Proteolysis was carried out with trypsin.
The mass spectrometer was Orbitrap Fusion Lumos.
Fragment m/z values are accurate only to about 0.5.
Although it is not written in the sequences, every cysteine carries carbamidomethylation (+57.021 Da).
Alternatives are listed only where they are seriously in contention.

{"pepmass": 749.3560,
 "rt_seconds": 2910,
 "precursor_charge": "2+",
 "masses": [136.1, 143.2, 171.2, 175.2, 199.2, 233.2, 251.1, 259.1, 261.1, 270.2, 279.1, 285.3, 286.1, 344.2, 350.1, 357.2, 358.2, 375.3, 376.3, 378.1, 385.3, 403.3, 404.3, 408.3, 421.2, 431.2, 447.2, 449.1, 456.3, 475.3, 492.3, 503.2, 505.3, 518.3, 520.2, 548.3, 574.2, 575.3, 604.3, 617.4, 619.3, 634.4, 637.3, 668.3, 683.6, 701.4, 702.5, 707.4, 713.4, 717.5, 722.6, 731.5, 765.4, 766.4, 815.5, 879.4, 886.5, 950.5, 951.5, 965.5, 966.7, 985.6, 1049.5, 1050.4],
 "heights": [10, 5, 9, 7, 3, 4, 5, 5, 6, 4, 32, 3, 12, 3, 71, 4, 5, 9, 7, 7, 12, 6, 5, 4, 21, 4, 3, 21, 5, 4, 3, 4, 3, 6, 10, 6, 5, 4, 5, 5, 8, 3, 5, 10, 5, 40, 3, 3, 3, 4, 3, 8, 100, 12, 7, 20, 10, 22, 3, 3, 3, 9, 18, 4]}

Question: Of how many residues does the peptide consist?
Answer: A total of 14 residues.

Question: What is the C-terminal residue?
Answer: K = lysine.

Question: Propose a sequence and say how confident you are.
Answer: YDAVVANPPYM(ox)GGK (confidence 99%)

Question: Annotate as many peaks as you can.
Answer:
mz,ion
251.1,a2
279.1,b2
350.1,b3
408.3,y4
421.2,a4
431.2,b4-H2O
449.1,b4
520.2,a5
548.3,b5
619.3,b6
668.3,y6
765.4,y7
766.4,y7+i
879.4,y8
950.5,y9
951.5,y9+i
1049.5,y10
1050.4,y10+i

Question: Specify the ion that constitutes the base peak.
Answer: At m/z 765.4 the ion is y7, which denotes the last 7 residues (PPYMGGK), charge 1+.

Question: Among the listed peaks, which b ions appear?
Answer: b2, b3, b4, b5 and b6.

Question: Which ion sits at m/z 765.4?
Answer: The m/z 765.4 peak is y7, meaning the last 7 residues (PPYMGGK), charge 1+.